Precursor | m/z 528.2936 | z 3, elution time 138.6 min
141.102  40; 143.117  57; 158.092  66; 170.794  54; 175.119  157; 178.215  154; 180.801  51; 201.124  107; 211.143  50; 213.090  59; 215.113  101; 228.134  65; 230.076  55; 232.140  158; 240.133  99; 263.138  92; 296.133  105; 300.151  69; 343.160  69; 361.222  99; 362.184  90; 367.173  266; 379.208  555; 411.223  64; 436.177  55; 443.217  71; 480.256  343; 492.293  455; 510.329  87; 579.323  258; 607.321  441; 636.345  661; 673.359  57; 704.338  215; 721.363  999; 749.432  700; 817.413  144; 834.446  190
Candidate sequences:
1. SAHALVGLLNDLFGR | 99%
Modified residues: none; Elemental formula: C71H115N21O20; Calculated monoisotopic mass: 1581.8627 Da; Error: -2.4 ppm; Explained intensity: 83%; Cleavages seen: 12 of 14; Protein: Adenylate cyclase type 9 (ADCY9, O60503); Order taken from the database: S1-H3
Annotation:
141.102  40 = ?; 143.117  57 = ?; 158.092  66 = y(1)-NH3; 170.794  54 = ?; 175.119  157 = y(1); 178.215  154 = ?; 180.801  51 = ?; 201.124  107 = ?; 211.143  50 = ?; 213.090  59 = ?; 215.113  101 = y(2)-NH3; 228.134  65 = internal LN; 230.076  55 = internal ND; 232.140  158 = y(2); 240.133  99 = ?; 263.138  92 = ?; 296.133  105 = b(3); 300.151  69 = ?; 343.160  69 = internal LND; 361.222  99 = ?; 362.184  90 = y(3)-NH3; 367.173  266 = b(4); 379.208  555 = y(3); 411.223  64 = ?; 436.177  55 = ?; 443.217  71 = ?; 480.256  343 = b(5); 492.293  455 = y(4); 510.329  87 = ?; 579.323  258 = b(6); 607.321  441 = y(5); 636.345  661 = b(7); 673.359  57 = ?; 704.338  215 = y(6)-NH3; 721.363  999 = y(6); 749.432  700 = b(8); 817.413  144 = y(7)-NH3; 834.446  190 = y(7)

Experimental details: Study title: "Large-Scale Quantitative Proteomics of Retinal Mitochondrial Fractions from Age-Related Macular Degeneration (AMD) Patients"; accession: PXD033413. Species sampled: Homo sapiens. Recorded for this sample: material: retinal pigment epithelium, organelle-enriched fraction; clinical group: early AMD (Minnesota Grading System stage 2). Cleavage enzyme: trypsin. Which instrument? Orbitrap Fusion Lumos.